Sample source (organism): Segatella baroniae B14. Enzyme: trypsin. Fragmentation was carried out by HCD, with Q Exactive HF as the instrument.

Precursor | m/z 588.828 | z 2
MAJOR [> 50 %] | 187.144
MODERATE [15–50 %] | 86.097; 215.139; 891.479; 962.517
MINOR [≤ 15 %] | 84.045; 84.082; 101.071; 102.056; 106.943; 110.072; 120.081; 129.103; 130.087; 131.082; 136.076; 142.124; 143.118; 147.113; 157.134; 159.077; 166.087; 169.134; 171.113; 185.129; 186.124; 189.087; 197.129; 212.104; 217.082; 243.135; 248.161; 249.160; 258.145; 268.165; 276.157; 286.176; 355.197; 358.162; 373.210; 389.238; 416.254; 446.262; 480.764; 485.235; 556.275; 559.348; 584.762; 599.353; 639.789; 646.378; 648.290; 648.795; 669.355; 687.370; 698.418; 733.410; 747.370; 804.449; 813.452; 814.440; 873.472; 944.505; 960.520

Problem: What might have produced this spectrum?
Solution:
1. TLASASSLGLEK 0.99

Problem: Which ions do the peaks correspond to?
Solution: y1 147.11; y2 276.16; y3 389.24; y4 446.26; y5 559.35; y6 646.38; y7 733.41; y8 804.45; y9 891.48; y10 962.52; b2 215.14; b3 286.18; b4 373.21; y1-H2O 129.10; y1-NH3 130.09; y2-H2O 258.15; y9-H2O 873.47; y10-H2O 944.51; b2-H2O 197.13; b3-H2O 268.17; b4-H2O 355.20; a2 187.14; internal AS-CO 131.08; internal LG-CO 143.12; internal LA-CO 157.13; internal AS 159.08; internal LG 171.11; internal LA 185.13; internal LE 243.14; immonium E-H2O 84.05; immonium K-NH3 84.08; immonium L/I 86.10; immonium E 102.06
Likely interfering peptide: SEFDVTHLTK, charge 2, m/z 588.80; its peaks: b2 217.08; y2 248.16; y5 599.35; y6 698.42; y7 813.45; y8 960.52